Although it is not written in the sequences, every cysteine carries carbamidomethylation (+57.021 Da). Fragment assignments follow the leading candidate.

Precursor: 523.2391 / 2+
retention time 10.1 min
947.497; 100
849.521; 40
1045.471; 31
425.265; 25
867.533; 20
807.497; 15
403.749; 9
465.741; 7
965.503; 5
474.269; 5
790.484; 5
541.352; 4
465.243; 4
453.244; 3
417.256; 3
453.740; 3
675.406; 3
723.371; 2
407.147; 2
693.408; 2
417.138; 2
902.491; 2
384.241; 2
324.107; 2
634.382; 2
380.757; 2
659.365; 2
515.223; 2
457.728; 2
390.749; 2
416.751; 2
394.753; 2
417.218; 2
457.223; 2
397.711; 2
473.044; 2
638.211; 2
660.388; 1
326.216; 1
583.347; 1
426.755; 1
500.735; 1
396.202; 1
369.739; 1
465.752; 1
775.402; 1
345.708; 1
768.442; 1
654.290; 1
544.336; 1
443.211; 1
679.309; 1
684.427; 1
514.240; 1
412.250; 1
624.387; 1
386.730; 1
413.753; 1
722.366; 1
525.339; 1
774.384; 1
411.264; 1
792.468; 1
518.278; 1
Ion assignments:
b2	324.107
y6-H3PO4²⁺	390.749
b3-H3PO4	407.147
prec-H2O²⁺	514.240
y4	541.352
y5-H3PO4	624.387
y5	722.366
prec	1045.471
Candidate: S(ph)RT(ph)PLRR - 90%
Formula: C36H70N16O16P2; Monoisotopic mass: 1044.4631 Da; Precursor error: +0.5 ppm; Explained intensity: 13%; Bonds covered: 2 of 6; Neutral mass: 1044.464 Da; Order taken from the database: S1-R2, P4-R7

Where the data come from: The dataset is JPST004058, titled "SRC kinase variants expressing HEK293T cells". The sample originates from Homo sapiens. Sample details: strain: HEK293T; material: cell lysate; extract: TiO2 phosphopeptide enrichment. Protease used: trypsin.